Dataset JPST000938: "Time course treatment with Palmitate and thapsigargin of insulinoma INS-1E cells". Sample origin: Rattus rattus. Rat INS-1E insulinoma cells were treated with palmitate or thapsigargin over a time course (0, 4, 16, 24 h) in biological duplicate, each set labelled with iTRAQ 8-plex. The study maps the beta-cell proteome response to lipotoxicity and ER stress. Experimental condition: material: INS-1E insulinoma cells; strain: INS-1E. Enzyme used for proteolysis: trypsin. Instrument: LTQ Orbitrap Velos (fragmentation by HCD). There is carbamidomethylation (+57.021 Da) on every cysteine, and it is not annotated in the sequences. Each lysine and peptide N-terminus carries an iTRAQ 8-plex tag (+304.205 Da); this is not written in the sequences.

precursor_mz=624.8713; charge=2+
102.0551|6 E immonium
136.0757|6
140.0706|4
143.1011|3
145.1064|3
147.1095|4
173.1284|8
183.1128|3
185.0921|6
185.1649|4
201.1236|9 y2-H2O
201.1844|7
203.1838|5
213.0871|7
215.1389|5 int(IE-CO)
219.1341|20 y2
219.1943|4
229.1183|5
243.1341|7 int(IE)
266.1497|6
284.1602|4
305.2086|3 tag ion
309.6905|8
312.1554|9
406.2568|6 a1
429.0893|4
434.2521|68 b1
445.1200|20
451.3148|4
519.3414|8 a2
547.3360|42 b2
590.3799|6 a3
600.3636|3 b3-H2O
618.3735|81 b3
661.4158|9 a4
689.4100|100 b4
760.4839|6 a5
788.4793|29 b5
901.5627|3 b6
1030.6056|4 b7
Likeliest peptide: EIAAVIETV
Assignment confidence: firm
Mods: only the fixed ones; Calculated monoisotopic mass: 1247.7280 Da; Precursor error: +0.1 ppm; Explained intensity: 77%; Bonds covered: 7 of 8; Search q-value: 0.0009; Neutral mass: 1247.728 Da; Residues the ladder does not order: T8-V9